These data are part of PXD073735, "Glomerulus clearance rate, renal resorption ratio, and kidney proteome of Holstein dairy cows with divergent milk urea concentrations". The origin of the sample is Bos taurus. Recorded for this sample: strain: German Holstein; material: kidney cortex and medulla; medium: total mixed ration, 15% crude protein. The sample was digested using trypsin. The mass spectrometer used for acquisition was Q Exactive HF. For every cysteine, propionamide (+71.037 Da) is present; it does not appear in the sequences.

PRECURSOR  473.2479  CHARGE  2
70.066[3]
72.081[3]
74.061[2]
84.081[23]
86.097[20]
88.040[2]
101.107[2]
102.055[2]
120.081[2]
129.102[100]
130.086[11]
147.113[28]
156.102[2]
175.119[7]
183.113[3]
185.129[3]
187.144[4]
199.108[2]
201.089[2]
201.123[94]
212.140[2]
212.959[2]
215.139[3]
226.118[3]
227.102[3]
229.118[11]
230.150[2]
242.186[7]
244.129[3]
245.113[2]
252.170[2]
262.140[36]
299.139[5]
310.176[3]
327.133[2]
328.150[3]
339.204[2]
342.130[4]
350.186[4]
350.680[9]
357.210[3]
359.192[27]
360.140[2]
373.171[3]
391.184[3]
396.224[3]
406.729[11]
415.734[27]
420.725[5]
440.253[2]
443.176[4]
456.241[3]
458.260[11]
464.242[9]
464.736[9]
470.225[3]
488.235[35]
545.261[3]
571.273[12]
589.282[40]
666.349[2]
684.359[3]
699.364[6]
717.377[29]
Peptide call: DIKTPEDK
Posterior probability: 0.99
Alternatives: n/a
Mass error: -0.2 ppm
Intensity explained: 91%
Bonds covered: 7 of 7
Protein match: ATP synthase F(1) complex subunit gamma, mitochondrial (ATP5F1C, P05631)
Residues: 81-88
Species: Bos taurus
Cleavage: one end was not made by the enzyme
Order not shown by the fragments: none
Fragment matches: 129.102 = y1-H2O, 201.123 = a2, 589.282 = y5, 262.140 = y2, 488.235 = y4, 717.377 = y6, 147.113 = y1, 359.192 = y6^2, 415.734 = y7^2, 84.081 = imm K-NH3, 86.097 = imm L/I, 571.273 = y5-H2O, 130.086 = y1-NH3, 458.260 = b4, 406.729 = y7-H2O^2, 229.118 = b2, 350.680 = y6-NH3^2, 464.736 = prec-NH3^2, 464.242 = prec-H2O^2, 242.186 = int(IK), 699.364 = y6-H2O, 350.186 = y6-H2O^2, 342.130 = int(PED), 443.176 = int(TPED), 357.210 = b3, 391.184 = y3, 70.066 = imm P, 373.171 = y3-H2O, 684.359 = b6, 244.129 = y2-H2O, 227.102 = int(PE), 470.225 = y4-H2O, 328.150 = int(TPE), 230.150 = int(KT), 102.055 = imm E, 88.040 = a1, 666.349 = b6-H2O, 339.204 = b3-H2O, 101.107 = imm K, 245.113 = y2-NH3, 74.061 = imm T, 440.253 = b4-H2O, 212.140 = int(KT-H2O), 199.108 = int(TP)